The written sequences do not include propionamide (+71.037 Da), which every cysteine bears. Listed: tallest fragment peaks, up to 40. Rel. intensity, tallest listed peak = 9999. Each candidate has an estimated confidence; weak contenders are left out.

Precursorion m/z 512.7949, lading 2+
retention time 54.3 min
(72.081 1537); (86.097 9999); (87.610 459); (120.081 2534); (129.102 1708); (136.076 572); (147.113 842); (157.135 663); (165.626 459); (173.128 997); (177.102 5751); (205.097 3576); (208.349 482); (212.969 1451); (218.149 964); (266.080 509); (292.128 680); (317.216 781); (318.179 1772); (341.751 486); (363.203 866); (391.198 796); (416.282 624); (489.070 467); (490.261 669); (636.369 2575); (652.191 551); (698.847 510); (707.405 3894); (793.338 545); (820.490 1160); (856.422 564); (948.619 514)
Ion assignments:
| m/z | ion |
|---|---|
| 147.11 | y1 |
| 218.15 | y2 |
| 317.22 | y3 |
| 416.28 | y4 |
| 636.37 | y6 |
| 707.41 | y7 |
| 820.49 | y8 |
| 205.10 | b2 |
| 318.18 | b3 |
| 129.10 | y1-18 |
| 177.10 | a2 |
| 292.13 | internal AGY |
| 391.20 | internal AGYV |
| 72.08 | imm V |
| 86.10 | imm L/I |
| 120.08 | imm F |
| 136.08 | imm Y |
Match: GFLAGYVVAK (99%)
Molecular formula: C50H77N11O12 | Bond coverage: 7 of 9 | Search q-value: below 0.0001 | Protein match: Solute carrier family 35 member A4 (SLC35A4, A0A452DK75) | Order taken from the database: G1-F2, G5-Y6

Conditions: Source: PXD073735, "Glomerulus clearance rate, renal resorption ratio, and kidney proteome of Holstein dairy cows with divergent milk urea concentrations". Species sampled: Bos taurus. The sample: strain: German Holstein; material: kidney cortex and medulla; medium: total mixed ration, 15% crude protein. Digestion protease: trypsin. For these measurements the instrument was Q Exactive HF.